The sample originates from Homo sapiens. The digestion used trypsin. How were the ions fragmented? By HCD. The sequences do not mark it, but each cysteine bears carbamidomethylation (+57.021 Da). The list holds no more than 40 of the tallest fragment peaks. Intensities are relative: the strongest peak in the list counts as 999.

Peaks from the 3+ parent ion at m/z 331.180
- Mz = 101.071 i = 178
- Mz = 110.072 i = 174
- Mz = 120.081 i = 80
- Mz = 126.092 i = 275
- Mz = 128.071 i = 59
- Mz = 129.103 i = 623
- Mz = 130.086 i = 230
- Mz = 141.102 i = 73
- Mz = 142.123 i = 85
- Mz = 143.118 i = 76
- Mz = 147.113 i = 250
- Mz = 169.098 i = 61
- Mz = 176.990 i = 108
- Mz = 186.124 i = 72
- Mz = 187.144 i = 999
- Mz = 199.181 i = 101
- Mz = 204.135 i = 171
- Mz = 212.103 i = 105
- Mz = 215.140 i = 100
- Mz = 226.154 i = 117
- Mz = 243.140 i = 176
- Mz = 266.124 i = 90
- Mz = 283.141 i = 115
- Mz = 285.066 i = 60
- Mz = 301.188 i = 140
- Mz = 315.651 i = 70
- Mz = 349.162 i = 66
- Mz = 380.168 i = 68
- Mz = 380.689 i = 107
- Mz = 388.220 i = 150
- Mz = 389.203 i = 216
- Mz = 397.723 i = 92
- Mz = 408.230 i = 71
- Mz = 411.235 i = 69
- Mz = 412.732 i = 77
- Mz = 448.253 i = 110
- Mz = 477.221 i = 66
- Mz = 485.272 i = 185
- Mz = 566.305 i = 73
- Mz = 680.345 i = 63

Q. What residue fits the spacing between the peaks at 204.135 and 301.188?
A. The distance between the peaks is 97.053, which fits the residue mass of proline (P), 97.053.

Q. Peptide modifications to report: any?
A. No reportable modification.

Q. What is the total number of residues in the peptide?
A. Length: 9 residues.

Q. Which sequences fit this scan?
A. TIPNHQPGK
Match probability: 0.90

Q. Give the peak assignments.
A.
a2 187.144
y1-H2O 129.103
y1 147.113
y1-NH3 130.086
y7²⁺ 389.203
imm Q 101.071
imm H 110.072
y2 204.135
y3 301.188
int QPG 283.141
y7-NH3²⁺ 380.689
int PN 212.103
b2 215.140
int HQ 266.124
y5 566.305
y2-H2O 186.124
b4-H2O 408.230
y4-H2O 411.235
int NHQ 380.168
int PNH 349.162
int PNHQ 477.221
y6 680.345

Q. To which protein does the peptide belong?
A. Ubiquinone biosynthesis O-methyltransferase, mitochondrial (COQ3, Q9NZJ6), residues 135 to 143.

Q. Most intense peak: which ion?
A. Assignment for m/z 187.144: a2, i.e. the first 2 residues (TI), charge 1+, minus CO.